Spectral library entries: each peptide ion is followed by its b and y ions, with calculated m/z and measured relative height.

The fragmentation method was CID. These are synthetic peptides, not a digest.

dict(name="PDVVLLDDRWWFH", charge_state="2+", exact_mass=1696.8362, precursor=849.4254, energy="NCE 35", data=[(303.145, 25, "y(2)"), (312.155, 22, "b(3)"), (411.224, 19, "b(4)"), (489.224, 11, "y(3)"), (524.308, 21, "b(5)"), (587.775, 3, "y(8)^2+"), (605.317, 2, "b(10)^2+"), (637.392, 11, "b(6)"), (644.317, 9, "y(9)^2+"), (675.304, 15, "y(4)"), (693.851, 24, "y(10)^2+"), (698.356, 11, "b(11)^2+"), (743.385, 94, "y(11)^2+"), (752.419, 28, "b(7)"), (771.891, 12, "b(12)^2+"), (800.899, 7, "y(12)^2+"), (831.405, 63, "y(5)"), (867.446, 19, "b(8)"), (946.432, 49, "y(6)"), (1023.547, 21, "b(9)"), (1061.459, 52, "y(7)"), (1174.543, 50, "y(8)"), (1209.626, 30, "b(10)"), (1287.627, 34, "y(9)"), (1386.695, 10, "y(10)"), (1395.706, 61, "b(11)"), (1485.764, 2, "y(11)"), (1542.774, 100, "b(12)")])

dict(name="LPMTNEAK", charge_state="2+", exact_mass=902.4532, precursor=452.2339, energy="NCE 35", data=[(147.113, 1, "y(1)"), (211.144, 7, "b(2)"), (218.150, 13, "y(2)"), (342.185, 1, "b(3)"), (347.193, 7, "y(3)"), (395.692, 100, "y(7)^2+"), (443.232, 5, "b(4)"), (461.235, 2, "y(4)"), (562.283, 14, "y(5)"), (686.318, 15, "b(6)"), (693.324, 36, "y(6)"), (757.355, 2, "b(7)"), (790.376, 21, "y(7)")])

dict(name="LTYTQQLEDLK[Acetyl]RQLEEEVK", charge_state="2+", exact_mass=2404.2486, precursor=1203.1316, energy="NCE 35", data=[(375.224, 3, "y(3)"), (479.250, 3, "b(4)"), (504.266, 11, "y(4)"), (600.833, 2, "y(9)^2+"), (607.309, 3, "b(5)"), (633.309, 11, "y(5)"), (657.375, 2, "y(10)^2+"), (688.359, 1, "b(11)^2+"), (714.888, 4, "y(11)^2+"), (735.367, 6, "b(6)"), (746.393, 7, "y(6)"), (766.409, 3, "b(12)^2+"), (779.410, 1, "y(12)^2+"), (830.439, 14, "b(13)^2+"), (835.952, 4, "y(13)^2+"), (848.451, 8, "b(7)"), (874.452, 7, "y(7)"), (886.981, 9, "b(14)^2+"), (899.981, 6, "y(14)^2+"), (951.502, 7, "b(15)^2+"), (964.010, 4, "y(15)^2+"), (977.494, 6, "b(8)"), (1014.534, 21, "y(16)^2+"), (1016.023, 12, "b(16)^2+"), (1030.553, 23, "y(8)"), (1080.545, 13, "b(17)^2+"), (1092.521, 23, "b(9)"), (1096.066, 14, "y(17)^2+"), (1130.079, 9, "b(18)^2+"), (1146.589, 12, "y(18)^2+"), (1313.742, 100, "y(10)"), (1375.710, 7, "b(11)"), (1428.769, 28, "y(11)"), (1531.812, 26, "b(12)"), (1557.812, 22, "y(12)"), (1659.870, 19, "b(13)"), (1670.896, 16, "y(13)"), (1772.954, 29, "b(14)"), (1798.954, 4, "y(14)"), (1901.997, 36, "b(15)"), (1927.013, 2, "y(15)")])

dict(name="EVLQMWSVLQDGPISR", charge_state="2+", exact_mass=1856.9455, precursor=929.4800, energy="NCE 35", data=[(262.151, 3, "y(2)"), (342.202, 1, "b(3)"), (470.261, 5, "b(4)"), (472.288, 25, "y(4)"), (529.309, 59, "y(5)"), (601.301, 11, "b(5)"), (644.336, 59, "y(6)"), (694.853, 2, "y(12)^2+"), (758.882, 15, "y(13)^2+"), (772.395, 79, "y(7)"), (787.381, 26, "b(6)"), (815.424, 11, "y(14)^2+"), (874.413, 12, "b(7)"), (885.479, 100, "y(8)"), (973.481, 24, "b(8)"), (984.547, 31, "y(9)"), (1071.579, 91, "y(10)"), (1086.565, 28, "b(9)"), (1214.624, 21, "b(10)"), (1257.659, 57, "y(11)"), (1329.651, 22, "b(11)"), (1386.672, 16, "b(12)"), (1388.699, 23, "y(12)"), (1516.758, 4, "y(13)"), (1596.809, 16, "b(14)"), (1683.841, 4, "b(15)")])

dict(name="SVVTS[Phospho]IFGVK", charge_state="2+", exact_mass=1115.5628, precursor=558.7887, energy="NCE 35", data=[(187.108, 26, "b(2)"), (246.181, 3, "y(2)"), (282.181, 1, "y(5)^2+"), (286.176, 20, "b(3)"), (303.203, 13, "y(3)"), (365.680, 3, "y(6)^2+"), (387.224, 11, "b(4)"), (416.204, 4, "y(7)^2+"), (450.271, 20, "y(4)"), (465.738, 100, "y(8)^2+"), (515.273, 18, "y(9)^2+"), (563.355, 3, "y(5)"), (667.306, 2, "b(6)"), (730.354, 22, "y(6)"), (814.375, 5, "b(7)"), (831.401, 52, "y(7)"), (871.396, 1, "b(8)"), (930.470, 95, "y(8)"), (970.465, 9, "b(9)")])

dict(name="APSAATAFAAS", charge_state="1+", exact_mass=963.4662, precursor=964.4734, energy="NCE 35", data=[(499.251, 3, "b(6)"), (567.277, 5, "y(6)"), (570.288, 6, "b(7)"), (638.314, 3, "y(7)"), (717.357, 25, "b(8)"), (788.394, 63, "b(9)"), (859.431, 100, "b(10)")])

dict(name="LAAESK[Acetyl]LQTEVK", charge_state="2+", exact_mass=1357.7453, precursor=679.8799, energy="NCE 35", data=[(246.181, 17, "y(2)"), (256.166, 9, "b(3)"), (321.676, 1, "b(6)^2+"), (375.224, 14, "y(3)"), (385.208, 19, "b(4)"), (442.248, 1, "b(8)^2+"), (444.263, 3, "y(7)^2+"), (472.240, 6, "b(5)"), (476.271, 85, "y(4)"), (487.779, 11, "y(8)^2+"), (552.301, 7, "y(9)^2+"), (587.819, 100, "y(10)^2+"), (604.330, 67, "y(5)"), (606.827, 3, "b(11)^2+"), (623.338, 10, "y(11)^2+"), (642.346, 28, "b(6)"), (717.414, 84, "y(6)"), (755.430, 33, "b(7)"), (883.488, 48, "b(8)"), (887.520, 33, "y(7)"), (974.552, 96, "y(8)"), (984.536, 18, "b(9)"), (1103.594, 34, "y(9)"), (1113.579, 22, "b(10)"), (1174.631, 27, "y(10)"), (1212.647, 48, "b(11)"), (1245.668, 3, "y(11)")])

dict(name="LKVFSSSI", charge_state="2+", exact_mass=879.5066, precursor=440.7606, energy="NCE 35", data=[(132.102, 8, "y(1)"), (219.134, 25, "y(2)"), (242.186, 63, "b(2)"), (288.181, 3, "b(5)^2+"), (306.166, 15, "y(3)"), (341.255, 16, "b(3)"), (375.213, 27, "b(7)^2+"), (384.219, 1, "y(7)^2+"), (393.198, 64, "y(4)"), (488.323, 100, "b(4)"), (540.266, 22, "y(5)"), (575.355, 20, "b(5)"), (639.335, 98, "y(6)"), (662.387, 15, "b(6)"), (749.419, 43, "b(7)"), (767.430, 13, "y(7)")])

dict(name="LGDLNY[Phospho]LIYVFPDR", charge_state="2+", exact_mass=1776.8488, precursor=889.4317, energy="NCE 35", data=[(286.140, 1, "b(3)"), (387.199, 27, "y(3)"), (513.267, 2, "b(5)"), (534.267, 100, "y(4)"), (633.336, 25, "y(5)"), (746.865, 3, "y(11)^2+"), (756.296, 9, "b(6)"), (796.399, 61, "y(6)"), (804.379, 2, "y(12)^2+"), (832.890, 2, "y(13)^2+"), (869.380, 11, "b(7)"), (909.483, 13, "y(7)"), (982.465, 28, "b(8)"), (1022.567, 12, "y(8)"), (1145.528, 15, "b(9)"), (1244.596, 54, "b(10)"), (1265.597, 5, "y(9)"), (1379.640, 7, "y(10)"), (1391.665, 18, "b(11)")])

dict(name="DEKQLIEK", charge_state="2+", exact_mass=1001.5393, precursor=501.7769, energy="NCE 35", data=[(147.113, 3, "y(1)"), (245.077, 5, "b(2)"), (276.155, 13, "y(2)"), (373.172, 3, "b(3)"), (379.742, 37, "y(6)^2+"), (389.239, 12, "y(3)"), (428.724, 1, "b(7)^2+"), (444.263, 100, "y(7)^2+"), (614.314, 8, "b(5)"), (630.382, 32, "y(5)"), (727.398, 7, "b(6)"), (758.477, 21, "y(6)"), (856.441, 7, "b(7)")])

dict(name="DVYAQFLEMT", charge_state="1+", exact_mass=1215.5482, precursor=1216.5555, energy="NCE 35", data=[(577.262, 1, "b(5)"), (640.301, 1, "y(5)"), (724.330, 10, "b(6)"), (768.360, 2, "y(6)"), (837.414, 18, "b(7)"), (839.397, 2, "y(7)"), (966.457, 54, "b(8)"), (1002.460, 2, "y(8)"), (1097.497, 100, "b(9)")])

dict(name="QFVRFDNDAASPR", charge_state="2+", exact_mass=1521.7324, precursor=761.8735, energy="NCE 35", data=[(272.172, 4, "y(2)"), (359.204, 3, "y(3)"), (375.203, 2, "b(3)"), (430.241, 2, "y(4)"), (501.278, 100, "y(5)"), (531.304, 3, "b(4)"), (616.305, 4, "y(6)"), (624.310, 2, "y(11)^2+"), (678.372, 2, "b(5)"), (697.844, 9, "y(12)^2+"), (730.348, 49, "y(7)"), (793.399, 42, "b(6)"), (845.375, 8, "y(8)"), (907.442, 2, "b(7)"), (992.443, 14, "y(9)"), (1022.469, 80, "b(8)"), (1093.506, 3, "b(9)"), (1164.543, 5, "b(10)"), (1251.575, 8, "b(11)"), (1348.628, 2, "b(12)")])

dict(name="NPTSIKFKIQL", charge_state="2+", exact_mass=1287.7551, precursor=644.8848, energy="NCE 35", data=[(212.103, 15, "b(2)"), (260.160, 21, "y(2)"), (313.151, 9, "b(3)"), (373.245, 14, "y(3)"), (388.755, 4, "y(6)^2+"), (394.719, 2, "b(7)^2+"), (400.183, 21, "b(4)"), (445.297, 4, "y(7)^2+"), (458.766, 2, "b(8)^2+"), (488.813, 14, "y(8)^2+"), (501.340, 25, "y(4)"), (513.267, 73, "b(5)"), (515.308, 15, "b(9)^2+"), (539.337, 86, "y(9)^2+"), (579.338, 100, "b(10)^2+"), (587.863, 74, "y(10)^2+"), (648.408, 11, "y(5)"), (776.503, 71, "y(6)"), (788.430, 22, "b(7)"), (889.587, 35, "y(7)"), (916.525, 31, "b(8)"), (976.619, 58, "y(8)"), (1029.609, 52, "b(9)"), (1077.667, 18, "y(9)")])

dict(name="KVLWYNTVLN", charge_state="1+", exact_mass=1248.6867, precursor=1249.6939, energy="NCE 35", data=[(527.334, 3, "b(4)"), (690.397, 11, "b(5)"), (723.367, 2, "y(6)"), (804.440, 6, "b(6)"), (905.488, 10, "b(7)"), (909.446, 3, "y(7)"), (1004.556, 77, "b(8)"), (1022.531, 2, "y(8)"), (1117.641, 100, "b(9)")])